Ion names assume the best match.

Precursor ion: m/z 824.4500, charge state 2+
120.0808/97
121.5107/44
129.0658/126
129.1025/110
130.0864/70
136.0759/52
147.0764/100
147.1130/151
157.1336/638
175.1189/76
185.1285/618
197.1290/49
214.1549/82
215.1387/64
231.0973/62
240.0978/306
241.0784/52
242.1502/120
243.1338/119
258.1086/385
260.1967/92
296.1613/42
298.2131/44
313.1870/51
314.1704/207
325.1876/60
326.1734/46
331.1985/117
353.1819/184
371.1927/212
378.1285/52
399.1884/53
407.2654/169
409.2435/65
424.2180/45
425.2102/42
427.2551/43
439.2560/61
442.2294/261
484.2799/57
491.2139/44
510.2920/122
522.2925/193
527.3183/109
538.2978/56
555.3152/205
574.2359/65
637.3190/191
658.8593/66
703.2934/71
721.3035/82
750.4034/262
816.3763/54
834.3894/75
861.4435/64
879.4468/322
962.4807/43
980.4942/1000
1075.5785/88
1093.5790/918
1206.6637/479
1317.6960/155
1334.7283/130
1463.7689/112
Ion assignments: 147.1130 -> y1 +K, 260.1967 -> y2 +L, 407.2654 -> y3 +F, 522.2925 -> y4 +D, 637.3190 -> y5 +D, 750.4034 -> y6 +L, 879.4468 -> y7 +E, 980.4942 -> y8 +T, 1093.5790 -> y9 +L, 1206.6637 -> y10 +L, 1334.7283 -> y11 +Q, 1463.7689 -> y12 +E, 185.1285 -> b2 +AL, 314.1704 -> b3 +E, 442.2294 -> b4 +Q, 555.3152 -> b5 +L, 129.1025 -> y1-H2O, 130.0864 -> y1-NH3, 861.4435 -> y7-H2O, 962.4807 -> y8-H2O, 1317.6960 -> y11-NH3, 658.8593 -> y11-H2O++, 296.1613 -> b3-H2O, 424.2180 -> b4-H2O, 157.1336 -> a2, 527.3183 -> a5, 197.1290 -> int LT-H2O, 214.1549 -> int QL-CO, 215.1387 -> int LT, 231.0973 -> int TE, 240.0978 -> int EQ-H2O, 242.1502 -> int QL, 243.1338 -> int LE, 258.1086 -> int EQ, 353.1819 -> int LEQ-H2O, 371.1927 -> int LEQ, 378.1285 -> int DDF, 484.2799 -> int LEQL, 491.2139 -> int LDDF, 120.0808 -> immonium F
Sequence: ALEQLLTELDDFLK
How sure: near certain, 99%
Could also be: none
Modified residues: none | Chemical formula: C75H122N16O25 | Monoisotopic mass: 1646.8767 Da | Mass error: +5.3 ppm | Matched intensity: 84% | Bonds covered: 12 of 13 | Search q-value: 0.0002 | Neutral mass: 1646.885 Da

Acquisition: For digestion, trypsin was used. Fragmentation was done with HCD.